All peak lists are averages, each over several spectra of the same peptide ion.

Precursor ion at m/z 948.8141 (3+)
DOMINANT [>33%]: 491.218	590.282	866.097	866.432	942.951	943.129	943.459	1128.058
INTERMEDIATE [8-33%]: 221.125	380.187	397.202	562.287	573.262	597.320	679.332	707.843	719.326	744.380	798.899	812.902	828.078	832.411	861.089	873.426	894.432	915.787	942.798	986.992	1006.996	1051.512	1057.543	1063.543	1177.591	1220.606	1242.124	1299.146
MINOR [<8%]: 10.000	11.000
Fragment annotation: [(943.459, "precursor-NH3+++ M+1"), (866.432, "y22+++ M+1"), (1128.058, "y19++"), (590.282, "b5+"), (491.218, "b4+"), (943.129, "precursor-NH3+++"), (942.951, "y16++"), (866.097, "y22+++"), (894.432, "b15++"), (812.902, "b14++"), (719.326, "b6+"), (1057.543, "b9+"), (1006.996, "y17++"), (679.332, "y11++"), (1063.543, "y18++"), (832.411, "b7+"), (1177.591, "y20++"), (397.202, "y3+"), (873.426, "y7+"), (744.380, "y6+"), (1220.606, "y10+"), (707.843, "y12++"), (942.798, "precursor-H2O+++"), (573.262, "b5-NH3+"), (597.320, "y5+"), (221.125, "a2+"), (828.078, "y21+++"), (562.287, "a5+")]
Top hit: TFNQVEIKPEMIGHYLAEFSISYK 99%
Mods: none
Share of listed intensity explained: 87%
Backbone bonds with an ion: 16 of 23

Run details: Taxonomy: Zea mays. Fragmentation mode: CID.